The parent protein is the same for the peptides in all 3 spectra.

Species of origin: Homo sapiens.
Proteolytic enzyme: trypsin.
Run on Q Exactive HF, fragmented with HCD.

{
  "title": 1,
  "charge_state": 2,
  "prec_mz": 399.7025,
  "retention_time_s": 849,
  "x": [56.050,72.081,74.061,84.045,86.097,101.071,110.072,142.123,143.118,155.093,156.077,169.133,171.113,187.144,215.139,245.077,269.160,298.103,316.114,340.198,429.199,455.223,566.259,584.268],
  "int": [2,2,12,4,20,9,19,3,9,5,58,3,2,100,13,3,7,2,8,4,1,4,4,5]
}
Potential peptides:
- TLEDALH: 0.99
Peaks accounted for: 74.061 -> a1, 84.045 -> E-H2O immonium, 86.097 -> L/I immonium, 110.072 -> H immonium, 156.077 -> y1, 187.144 -> a2, 215.139 -> b2, 245.077 -> int ED, 269.160 -> y2, 298.103 -> int EDA-H2O, 316.114 -> int EDA, 340.198 -> y3, 429.199 -> int LEDA, 455.223 -> y4, 566.259 -> y5-H2O, 584.268 -> y5

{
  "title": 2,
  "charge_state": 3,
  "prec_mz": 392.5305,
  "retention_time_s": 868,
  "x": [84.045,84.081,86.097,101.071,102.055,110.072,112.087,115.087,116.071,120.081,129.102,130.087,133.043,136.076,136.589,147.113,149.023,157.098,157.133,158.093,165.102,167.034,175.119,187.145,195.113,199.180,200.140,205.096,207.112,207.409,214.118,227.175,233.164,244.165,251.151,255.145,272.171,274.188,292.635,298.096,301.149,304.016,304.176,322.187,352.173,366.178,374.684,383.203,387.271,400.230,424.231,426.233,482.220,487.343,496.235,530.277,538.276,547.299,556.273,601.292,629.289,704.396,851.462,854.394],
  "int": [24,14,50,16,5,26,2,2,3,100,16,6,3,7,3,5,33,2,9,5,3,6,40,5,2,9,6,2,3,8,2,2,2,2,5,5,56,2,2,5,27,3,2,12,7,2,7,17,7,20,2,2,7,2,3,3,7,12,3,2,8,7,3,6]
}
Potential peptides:
- ALHC[Carbamidomethyl]FFQPR: 0.99
Peaks accounted for: 84.045 -> Q-NH3 immonium, 86.097 -> L/I immonium, 101.071 -> Q immonium, 110.072 -> H immonium, 112.087 -> R-NH3 immonium, 120.081 -> F immonium, 133.043 -> C(cam) immonium, 136.589 -> y2++, 157.133 -> a2, 158.093 -> y1-NH3, 175.119 -> y1, 251.151 -> int LH, 255.145 -> y2-NH3, 272.171 -> y2, 298.096 -> int HC[Carbamidomethyl], 304.176 -> b3-H2O, 322.187 -> b3, 383.203 -> y3-NH3, 400.230 -> y3, 482.220 -> b4, 496.235 -> y7++, 530.277 -> y4-NH3, 547.299 -> y4, 601.292 -> a5, 629.289 -> b5, 854.394 -> y6

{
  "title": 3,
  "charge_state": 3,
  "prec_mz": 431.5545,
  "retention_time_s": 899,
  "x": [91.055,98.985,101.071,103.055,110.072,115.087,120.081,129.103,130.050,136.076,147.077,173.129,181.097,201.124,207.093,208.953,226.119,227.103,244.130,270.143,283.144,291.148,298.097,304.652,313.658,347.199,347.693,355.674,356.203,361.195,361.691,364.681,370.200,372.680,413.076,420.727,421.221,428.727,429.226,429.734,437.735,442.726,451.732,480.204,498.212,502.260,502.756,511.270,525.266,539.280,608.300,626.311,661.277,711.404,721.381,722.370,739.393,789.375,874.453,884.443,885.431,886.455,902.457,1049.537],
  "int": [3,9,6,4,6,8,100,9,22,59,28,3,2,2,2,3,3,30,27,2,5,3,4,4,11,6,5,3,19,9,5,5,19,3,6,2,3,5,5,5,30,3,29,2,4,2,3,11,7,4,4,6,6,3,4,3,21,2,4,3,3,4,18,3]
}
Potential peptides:
- KIC[Carbamidomethyl]HSLYFPQ: 0.99
Peaks accounted for: 101.071 -> Q immonium, 110.072 -> H immonium, 120.081 -> F immonium, 130.050 -> y1-NH3, 136.076 -> Y immonium, 147.077 -> y1, 173.129 -> int SL-CO, 201.124 -> int SL, 226.119 -> y2-H2O, 227.103 -> y2-NH3, 244.130 -> y2, 270.143 -> b4++, 298.097 -> int C[Carbamidomethyl]H, 304.652 -> b5-H2O++, 313.658 -> b5++, 361.195 -> b6-H2O++, 361.691 -> b6-NH3++, 370.200 -> b6++, 442.726 -> b7-H2O++, 451.732 -> b7++, 498.212 -> int IC[Carbamidomethyl]HS, 525.266 -> b8++, 539.280 -> b4, 608.300 -> b5-H2O, 626.311 -> b5, 721.381 -> b6-H2O, 722.370 -> b6-NH3, 739.393 -> b6, 884.443 -> b7-H2O, 885.431 -> b7-NH3, 902.457 -> b7

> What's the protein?
Ubl carboxyl-terminal hydrolase 18 (USP18, Q9UMW8).

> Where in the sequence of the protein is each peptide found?
TLEDALH (208-214), ALHCFFQPR (212-220), KICHSLYFPQ (268-277).

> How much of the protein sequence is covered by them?
6% (23 of 372 residues).